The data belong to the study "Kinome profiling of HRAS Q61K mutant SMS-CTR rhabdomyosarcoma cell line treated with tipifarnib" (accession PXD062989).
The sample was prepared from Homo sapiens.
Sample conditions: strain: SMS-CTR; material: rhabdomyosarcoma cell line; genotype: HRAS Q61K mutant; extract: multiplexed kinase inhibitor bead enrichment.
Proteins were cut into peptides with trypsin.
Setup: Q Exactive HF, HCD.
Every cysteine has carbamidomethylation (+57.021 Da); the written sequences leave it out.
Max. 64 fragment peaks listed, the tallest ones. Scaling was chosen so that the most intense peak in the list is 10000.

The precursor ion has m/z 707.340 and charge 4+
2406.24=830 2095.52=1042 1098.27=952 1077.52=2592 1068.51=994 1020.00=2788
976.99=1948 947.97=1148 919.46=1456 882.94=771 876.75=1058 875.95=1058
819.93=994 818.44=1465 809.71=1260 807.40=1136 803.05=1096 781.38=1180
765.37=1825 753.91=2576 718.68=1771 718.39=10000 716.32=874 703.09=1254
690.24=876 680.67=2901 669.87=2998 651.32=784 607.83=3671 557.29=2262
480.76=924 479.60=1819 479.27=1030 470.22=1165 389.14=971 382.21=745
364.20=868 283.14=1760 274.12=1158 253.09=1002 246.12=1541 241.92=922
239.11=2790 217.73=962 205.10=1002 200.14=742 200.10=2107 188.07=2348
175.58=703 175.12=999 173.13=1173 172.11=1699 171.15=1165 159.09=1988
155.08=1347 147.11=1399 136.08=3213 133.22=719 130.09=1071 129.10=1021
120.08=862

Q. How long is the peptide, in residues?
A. Its length is 27 residues.

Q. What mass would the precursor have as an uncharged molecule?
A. By the relation M = (m/z − 1.00728) × 4, M is 2825.331 Da.

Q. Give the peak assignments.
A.
- y1, 175.12
- y10²⁺, 557.29
- y12²⁺, 669.87
- y13²⁺, 718.39
- y13³⁺, 479.27
- y14²⁺, 753.91
- y15²⁺, 818.44
- y16²⁺, 875.95
- y17²⁺, 919.46
- y18²⁺, 947.97
- y20²⁺, 1020.00
- y21²⁺, 1077.52
- y21³⁺, 718.68
- y23³⁺, 809.71
- b2, 200.10
- y21-H2O²⁺, 1068.51
- b3-H2O, 283.14
- b4-H2O, 382.21
- b5-NH3, 470.22
- a2, 172.11
- p-NH3⁴⁺, 703.09
- internal PG, 155.08
- internal SW-CO, 246.12
- internal SW, 274.12
- internal SWD, 389.14
- imm Y, 136.08
- imm W, 159.09

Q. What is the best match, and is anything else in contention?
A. QATVSWDSGGSDEAPPKPSRPGYPSPR
Match confidence: 99%

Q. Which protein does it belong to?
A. Focal adhesion kinase 1 (PTK2, Q05397), residues 698 to 724.

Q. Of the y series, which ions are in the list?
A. y1, y10, y12, y13, y14, y15, y16, y17, y18, y20, y21 and y23.

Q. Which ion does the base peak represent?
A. That's y13²⁺ at m/z 718.39, in other words the last 13 residues (PPKPSRPGYPSPR), charge 2+.